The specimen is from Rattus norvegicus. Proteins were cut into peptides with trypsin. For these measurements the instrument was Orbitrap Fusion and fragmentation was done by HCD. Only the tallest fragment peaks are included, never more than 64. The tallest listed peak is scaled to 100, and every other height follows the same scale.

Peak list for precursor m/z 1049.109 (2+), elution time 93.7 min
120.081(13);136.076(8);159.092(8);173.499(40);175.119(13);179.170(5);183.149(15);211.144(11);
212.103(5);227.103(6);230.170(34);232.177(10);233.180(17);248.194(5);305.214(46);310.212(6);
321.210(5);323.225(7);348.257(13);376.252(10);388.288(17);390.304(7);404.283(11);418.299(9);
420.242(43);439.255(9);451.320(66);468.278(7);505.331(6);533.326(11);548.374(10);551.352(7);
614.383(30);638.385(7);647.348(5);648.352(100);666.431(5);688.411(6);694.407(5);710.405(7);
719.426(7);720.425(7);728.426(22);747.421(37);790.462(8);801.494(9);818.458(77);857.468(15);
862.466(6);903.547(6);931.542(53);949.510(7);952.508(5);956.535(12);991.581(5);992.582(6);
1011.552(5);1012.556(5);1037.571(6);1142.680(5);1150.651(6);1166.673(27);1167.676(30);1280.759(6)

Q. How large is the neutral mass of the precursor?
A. Computed: 2096.203 Da. Method: (m/z − 1.00728) × 2.

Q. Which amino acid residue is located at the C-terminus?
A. K (lysine).

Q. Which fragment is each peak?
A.
- y1+ +K[TMTpro], 451.32
- y2+ +Y, 614.38
- y3+ +N, 728.43
- y4+ +E, 857.47
- y5+ +V, 956.54
- y7+ +PI, 1166.67
- b1+ +[TMTpro]-D, 420.24
- b2+ +L, 533.33
- b3+ +D, 648.35
- b4+ +V, 747.42
- b5+ +A, 818.46
- b6+ +L, 931.54
- a2+, 505.33
- a4+, 719.43
- a5+, 790.46
- a6+, 903.55
- int(LP-CO), 183.15
- int(LP), 211.14
- int(PIV), 310.21
- int(PIVE), 439.26
- immonium Y, 136.08
- intact tag, 305.21
- y7+ 13C, 1167.68

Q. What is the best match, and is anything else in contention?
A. [TMTpro]-DLDVALPIVENYK[TMTpro]
Conf.: very strong, 99%

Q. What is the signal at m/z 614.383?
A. m/z 614.383 is y2+: the last 2 residues (YK), charge 1+.

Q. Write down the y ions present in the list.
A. y1, y2, y3, y4, y5 and y7.